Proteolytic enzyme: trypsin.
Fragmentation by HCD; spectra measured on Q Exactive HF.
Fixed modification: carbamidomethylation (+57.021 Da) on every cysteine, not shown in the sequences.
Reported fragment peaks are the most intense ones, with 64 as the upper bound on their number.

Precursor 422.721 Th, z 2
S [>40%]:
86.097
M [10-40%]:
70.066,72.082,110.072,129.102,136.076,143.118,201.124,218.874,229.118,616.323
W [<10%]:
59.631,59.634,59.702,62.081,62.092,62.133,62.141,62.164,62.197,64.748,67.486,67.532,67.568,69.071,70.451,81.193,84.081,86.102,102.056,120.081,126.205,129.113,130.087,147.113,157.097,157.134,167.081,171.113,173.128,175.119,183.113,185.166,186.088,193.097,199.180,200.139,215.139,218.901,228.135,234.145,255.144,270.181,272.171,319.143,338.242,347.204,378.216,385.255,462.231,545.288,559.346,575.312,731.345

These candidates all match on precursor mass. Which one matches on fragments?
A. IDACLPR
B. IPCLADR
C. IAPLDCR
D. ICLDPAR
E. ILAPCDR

IDACLPR, labeled A. Per candidate, the matched b and y ions number 7 for A, 2 for B, 2 for C, 2 for D and 2 for E.

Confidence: 99%
Peak assignments:
175.119: y1
272.171: y2
385.255: y3
545.288: y4
616.323: y5
731.345: y6
229.118: b2
255.144: y2-17
201.124: a2
70.066: P immonium
86.097: L/I immonium
129.113: R immonium